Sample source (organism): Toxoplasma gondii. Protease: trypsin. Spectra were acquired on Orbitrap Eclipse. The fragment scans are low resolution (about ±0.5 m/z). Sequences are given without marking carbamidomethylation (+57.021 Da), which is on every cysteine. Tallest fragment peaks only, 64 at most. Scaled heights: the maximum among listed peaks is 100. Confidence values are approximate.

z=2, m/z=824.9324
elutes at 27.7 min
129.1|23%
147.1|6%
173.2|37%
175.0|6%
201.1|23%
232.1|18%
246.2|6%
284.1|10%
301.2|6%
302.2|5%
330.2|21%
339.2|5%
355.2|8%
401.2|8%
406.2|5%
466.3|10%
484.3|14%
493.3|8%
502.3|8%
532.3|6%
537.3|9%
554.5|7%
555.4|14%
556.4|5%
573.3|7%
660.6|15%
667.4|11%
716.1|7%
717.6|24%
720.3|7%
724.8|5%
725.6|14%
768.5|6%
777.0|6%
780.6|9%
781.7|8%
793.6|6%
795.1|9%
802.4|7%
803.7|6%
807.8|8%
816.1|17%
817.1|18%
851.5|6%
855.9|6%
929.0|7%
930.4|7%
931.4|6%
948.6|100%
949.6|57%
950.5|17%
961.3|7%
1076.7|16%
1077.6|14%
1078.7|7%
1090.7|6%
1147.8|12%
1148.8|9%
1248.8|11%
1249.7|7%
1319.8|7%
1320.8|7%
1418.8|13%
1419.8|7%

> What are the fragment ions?
129.1 is y1-H2O, 147.1 is y1, 173.2 is a2, 201.1 is b2, 246.2 is y2, 330.2 is b3, 401.2 is b4, 406.2 is y3, 484.3 is b5-H2O, 493.3 is y4, 502.3 is b5, 555.4 is b6-H2O, 573.3 is b6, 660.6 is y13²⁺, 667.4 is y6, 716.1 is y14-H2O²⁺, 780.6 is y7, 816.1 is p-H2O²⁺, 948.6 is y9, 949.6 is y9 M+1, 1076.7 is y10, 1147.8 is y11, 1148.8 is y11 M+1, 1248.8 is y12, 1249.7 is y12 M+1, 1319.8 is y13, 1320.8 is y13 M+1

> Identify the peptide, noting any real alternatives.
1) SIEATAKPALSSSCVK: very high, 99%

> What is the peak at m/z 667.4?
Peak m/z 667.4 -> y6: the last 6 residues (SSSCVK), charge 1+.